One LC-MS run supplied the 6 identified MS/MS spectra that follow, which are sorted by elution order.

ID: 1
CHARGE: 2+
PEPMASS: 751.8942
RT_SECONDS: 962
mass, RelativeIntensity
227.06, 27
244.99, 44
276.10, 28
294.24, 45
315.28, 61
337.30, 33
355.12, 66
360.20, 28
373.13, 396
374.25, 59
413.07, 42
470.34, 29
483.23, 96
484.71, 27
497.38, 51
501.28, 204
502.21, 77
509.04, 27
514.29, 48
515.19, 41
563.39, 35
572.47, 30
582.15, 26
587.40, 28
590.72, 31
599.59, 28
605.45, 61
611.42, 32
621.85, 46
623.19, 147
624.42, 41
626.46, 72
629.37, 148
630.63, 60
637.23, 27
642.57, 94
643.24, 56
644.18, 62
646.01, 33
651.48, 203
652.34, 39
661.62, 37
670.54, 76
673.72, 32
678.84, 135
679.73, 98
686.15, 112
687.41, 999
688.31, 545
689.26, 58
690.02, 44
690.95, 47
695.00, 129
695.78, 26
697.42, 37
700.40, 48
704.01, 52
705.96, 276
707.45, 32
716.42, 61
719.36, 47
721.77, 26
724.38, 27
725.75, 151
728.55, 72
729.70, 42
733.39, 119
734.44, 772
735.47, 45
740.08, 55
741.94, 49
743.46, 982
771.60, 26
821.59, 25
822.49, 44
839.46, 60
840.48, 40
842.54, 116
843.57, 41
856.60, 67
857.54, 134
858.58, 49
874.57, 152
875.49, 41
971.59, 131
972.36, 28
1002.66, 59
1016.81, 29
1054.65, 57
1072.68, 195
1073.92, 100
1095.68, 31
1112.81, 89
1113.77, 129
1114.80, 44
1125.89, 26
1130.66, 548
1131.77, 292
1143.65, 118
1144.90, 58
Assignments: y2 276.10; b4 360.20; y3 373.13; y3 isotope 374.25; y4-H2O 483.23; y4 501.28; y4 isotope 502.21; b6-H2O 514.29; y5-H2O 611.42; y11²⁺ 623.19; y5 629.37; y12-H2O²⁺ 642.57; b7-H2O 643.24; b7-NH3 644.18; y12²⁺ 651.48; b13²⁺ 678.84; y13²⁺ 695.00; y6 728.55; y6 isotope 729.70; y7 842.54; y7 isotope 843.57; b9-NH3 857.54; b9-NH3 isotope 858.58; b9 874.57; b9 isotope 875.49; y8 971.59; b10 1002.66; y9-H2O 1054.65; y9 1072.68; b11 1130.66; b11 isotope 1131.77; y10 1143.65
Sequence: NSGTATENVKKPEK
ID confidence: 99%

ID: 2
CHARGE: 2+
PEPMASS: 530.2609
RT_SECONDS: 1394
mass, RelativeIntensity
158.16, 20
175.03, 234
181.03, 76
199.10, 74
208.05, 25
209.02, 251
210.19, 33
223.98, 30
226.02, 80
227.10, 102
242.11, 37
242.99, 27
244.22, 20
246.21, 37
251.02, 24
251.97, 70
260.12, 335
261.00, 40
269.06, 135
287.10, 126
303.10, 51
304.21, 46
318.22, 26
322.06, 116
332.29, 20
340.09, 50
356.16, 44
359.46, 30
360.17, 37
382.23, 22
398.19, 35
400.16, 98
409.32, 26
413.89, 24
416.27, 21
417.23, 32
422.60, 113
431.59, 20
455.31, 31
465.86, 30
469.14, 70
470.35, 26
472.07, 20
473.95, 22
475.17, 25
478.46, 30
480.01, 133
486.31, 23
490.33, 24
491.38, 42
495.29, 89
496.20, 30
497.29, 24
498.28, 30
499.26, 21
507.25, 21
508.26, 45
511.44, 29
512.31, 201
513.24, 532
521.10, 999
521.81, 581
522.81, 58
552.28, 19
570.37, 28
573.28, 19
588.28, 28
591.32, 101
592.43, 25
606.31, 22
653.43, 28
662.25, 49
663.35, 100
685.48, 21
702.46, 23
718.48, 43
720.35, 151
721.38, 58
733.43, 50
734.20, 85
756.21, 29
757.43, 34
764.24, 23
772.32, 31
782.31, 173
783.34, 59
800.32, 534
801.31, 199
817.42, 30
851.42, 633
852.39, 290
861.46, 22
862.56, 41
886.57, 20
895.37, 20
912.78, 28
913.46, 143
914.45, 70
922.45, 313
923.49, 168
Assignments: a2 181.03; b2 209.02; y2 260.12; b3-H2O 322.06; b3 340.09; b4 469.14; y4 490.33; parent-H2O²⁺ 521.10; b5-H2O 552.28; y5-H2O 573.28; y5 591.32; y5 isotope 592.43; y6 720.35; y6 isotope 721.38; b7-H2O 782.31; b7-H2O isotope 783.34; b7 800.32; b7 isotope 801.31; y7 851.42; y7 isotope 852.39; b8-H2O 895.37; b8 913.46; b8 isotope 914.45; y8 922.45; y8 isotope 923.49
Sequence: HAMETTEIK
ID confidence: 99%

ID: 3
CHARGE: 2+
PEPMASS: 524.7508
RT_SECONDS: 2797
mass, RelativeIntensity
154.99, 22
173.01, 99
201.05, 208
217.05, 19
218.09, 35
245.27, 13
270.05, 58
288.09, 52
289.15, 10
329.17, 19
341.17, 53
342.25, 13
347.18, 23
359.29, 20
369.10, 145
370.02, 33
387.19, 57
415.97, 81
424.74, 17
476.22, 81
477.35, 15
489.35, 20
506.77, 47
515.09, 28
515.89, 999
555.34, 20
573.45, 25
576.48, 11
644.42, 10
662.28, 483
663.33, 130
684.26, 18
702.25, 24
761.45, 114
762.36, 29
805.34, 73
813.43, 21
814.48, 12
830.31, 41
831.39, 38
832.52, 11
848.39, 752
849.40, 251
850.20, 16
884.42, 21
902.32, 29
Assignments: a2 173.01; b2 201.05; y2 218.09; b3-H2O 270.05; b3 288.09; y3 347.18; b4-H2O 369.10; b4-H2O isotope 370.02; b4 387.19; y7-H2O²⁺ 415.97; y4 476.22; y4 isotope 477.35; y8²⁺ 489.35; parent-H2O²⁺ 515.89; b5-H2O 555.34; y5 662.28; y5 isotope 663.33; b6-H2O 684.26; b6 702.25; y6 761.45; y6 isotope 762.36; b7-H2O 813.43; b7-H2O isotope 814.48; y7-H2O 830.31; y7 848.39; y7 isotope 849.40; b8-H2O 884.42; b8 902.32
Sequence: AESVWEEAK
ID confidence: 99%

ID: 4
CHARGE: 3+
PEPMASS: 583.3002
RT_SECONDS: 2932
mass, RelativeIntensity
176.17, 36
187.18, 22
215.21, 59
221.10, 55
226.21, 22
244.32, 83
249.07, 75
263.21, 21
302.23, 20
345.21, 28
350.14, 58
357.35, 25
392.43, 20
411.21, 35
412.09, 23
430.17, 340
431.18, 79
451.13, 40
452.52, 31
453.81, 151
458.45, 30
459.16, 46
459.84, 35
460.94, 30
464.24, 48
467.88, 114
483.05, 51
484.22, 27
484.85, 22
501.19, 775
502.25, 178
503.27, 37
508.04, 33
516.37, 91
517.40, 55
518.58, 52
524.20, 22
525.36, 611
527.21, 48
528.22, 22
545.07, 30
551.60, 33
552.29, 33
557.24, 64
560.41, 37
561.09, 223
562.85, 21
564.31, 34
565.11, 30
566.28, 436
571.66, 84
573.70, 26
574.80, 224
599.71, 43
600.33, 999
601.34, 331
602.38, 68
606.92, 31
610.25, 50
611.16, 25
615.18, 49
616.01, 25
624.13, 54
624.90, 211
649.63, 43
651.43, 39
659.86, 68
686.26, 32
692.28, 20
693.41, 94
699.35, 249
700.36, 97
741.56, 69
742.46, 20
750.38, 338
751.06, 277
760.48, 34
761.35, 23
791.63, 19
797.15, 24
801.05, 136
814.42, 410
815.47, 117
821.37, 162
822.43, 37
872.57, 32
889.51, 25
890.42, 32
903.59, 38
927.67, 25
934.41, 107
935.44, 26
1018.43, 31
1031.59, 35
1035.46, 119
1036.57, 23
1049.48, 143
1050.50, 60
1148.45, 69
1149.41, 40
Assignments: a2 221.10; b2 249.07; y4 430.17; y4 isotope 431.18; y9²⁺ 464.24; b8²⁺ 467.88; y5 501.19; y5 isotope 502.25; b9-H2O²⁺ 516.37; b9²⁺ 525.36; b5 564.31; b10-H2O²⁺ or b10-NH3²⁺ 566.28; b10²⁺ 574.80; y6 600.33; y6 isotope 601.34; b12²⁺ 659.86; b6 692.28; y13²⁺ 693.41; y7 699.35; y7 isotope 700.36; y14²⁺ 750.38; y15²⁺ 801.05; y8 814.42; y8 isotope 815.47; b7 821.37; b7 isotope 822.43; b8 934.41; b8 isotope 935.44; b9 1049.48; b9 isotope 1050.50; b10 1148.45; b10 isotope 1149.41
Sequence: FTNSNKEIDVVAPGEK
ID confidence: 99%

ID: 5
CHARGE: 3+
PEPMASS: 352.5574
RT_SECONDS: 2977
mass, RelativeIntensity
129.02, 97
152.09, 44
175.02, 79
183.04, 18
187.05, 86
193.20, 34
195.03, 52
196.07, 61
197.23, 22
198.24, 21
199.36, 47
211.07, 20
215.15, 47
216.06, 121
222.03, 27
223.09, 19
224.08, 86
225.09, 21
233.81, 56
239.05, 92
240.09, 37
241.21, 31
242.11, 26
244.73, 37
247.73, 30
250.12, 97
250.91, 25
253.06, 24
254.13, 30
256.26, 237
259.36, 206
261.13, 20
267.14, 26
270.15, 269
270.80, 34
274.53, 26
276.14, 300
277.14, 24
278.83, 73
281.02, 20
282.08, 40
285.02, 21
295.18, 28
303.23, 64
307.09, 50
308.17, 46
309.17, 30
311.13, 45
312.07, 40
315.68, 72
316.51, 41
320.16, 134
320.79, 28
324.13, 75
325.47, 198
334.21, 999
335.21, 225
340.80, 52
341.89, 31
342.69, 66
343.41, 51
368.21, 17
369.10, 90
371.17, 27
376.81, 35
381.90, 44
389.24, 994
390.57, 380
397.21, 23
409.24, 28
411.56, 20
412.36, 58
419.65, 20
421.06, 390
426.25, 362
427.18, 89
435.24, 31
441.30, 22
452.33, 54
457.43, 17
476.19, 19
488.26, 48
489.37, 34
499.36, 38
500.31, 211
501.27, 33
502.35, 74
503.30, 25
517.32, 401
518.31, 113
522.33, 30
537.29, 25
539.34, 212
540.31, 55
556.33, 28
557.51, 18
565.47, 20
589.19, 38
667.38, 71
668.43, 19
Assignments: y1 175.02; b2 216.06; y4-H2O²⁺ 250.12; y4²⁺ 259.36; b5²⁺ 270.15; y2 276.14; b6²⁺ 334.21; y3 389.24; b7²⁺ 390.57; y7²⁺ 421.06; b4 426.25; b4 isotope 427.18; y4-NH3 500.31; y4-NH3 isotope 501.27; y4 517.32; y4 isotope 518.31; b5 539.34; b5 isotope 540.31; b6 667.38; b6 isotope 668.43
Sequence: SKPILQLTR
ID confidence: 99%

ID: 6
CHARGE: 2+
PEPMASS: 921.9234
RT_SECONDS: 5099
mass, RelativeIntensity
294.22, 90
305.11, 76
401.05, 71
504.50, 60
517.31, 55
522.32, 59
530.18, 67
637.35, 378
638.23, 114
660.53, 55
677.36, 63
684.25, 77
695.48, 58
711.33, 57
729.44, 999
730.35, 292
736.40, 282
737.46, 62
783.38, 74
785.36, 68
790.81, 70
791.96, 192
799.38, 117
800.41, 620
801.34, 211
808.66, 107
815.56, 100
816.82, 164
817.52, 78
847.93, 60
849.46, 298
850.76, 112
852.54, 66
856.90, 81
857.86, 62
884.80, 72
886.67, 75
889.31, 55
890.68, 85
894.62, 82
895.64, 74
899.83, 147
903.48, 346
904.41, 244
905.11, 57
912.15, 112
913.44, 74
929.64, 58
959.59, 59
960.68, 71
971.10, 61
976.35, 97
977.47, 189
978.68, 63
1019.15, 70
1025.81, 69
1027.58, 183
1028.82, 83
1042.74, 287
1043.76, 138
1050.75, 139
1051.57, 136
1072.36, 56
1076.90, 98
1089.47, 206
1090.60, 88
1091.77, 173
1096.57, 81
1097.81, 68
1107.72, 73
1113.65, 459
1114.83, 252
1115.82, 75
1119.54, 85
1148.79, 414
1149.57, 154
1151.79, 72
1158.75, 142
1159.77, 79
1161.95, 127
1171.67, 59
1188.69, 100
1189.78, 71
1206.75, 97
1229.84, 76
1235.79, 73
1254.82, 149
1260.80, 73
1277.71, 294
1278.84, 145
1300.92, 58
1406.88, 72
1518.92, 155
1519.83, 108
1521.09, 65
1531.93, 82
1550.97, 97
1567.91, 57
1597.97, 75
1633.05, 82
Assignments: y2 294.22; y4 522.32; y5 637.35; y5 isotope 638.23; b6-H2O 677.36; y6 736.40; y6 isotope 737.46; y7 849.46; y8-H2O 959.59; b9-H2O 976.35; y8 977.47; b10-H2O 1089.47; b10-H2O isotope 1090.60; y10 1148.79; y11 1277.71; y11 isotope 1278.84
Sequence: EYGSEEGNQLVDEVFK
ID confidence: 99%

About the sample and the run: The specimen is from Thermaerobacillus caldiproteolyticus. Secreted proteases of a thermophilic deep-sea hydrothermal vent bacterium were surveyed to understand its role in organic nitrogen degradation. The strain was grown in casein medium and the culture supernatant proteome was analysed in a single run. Enzymatic digestion was performed using trypsin. MS/MS on LTQ Orbitrap Elite, fragmentation by CID. Fragment tolerance: 0.5 m/z.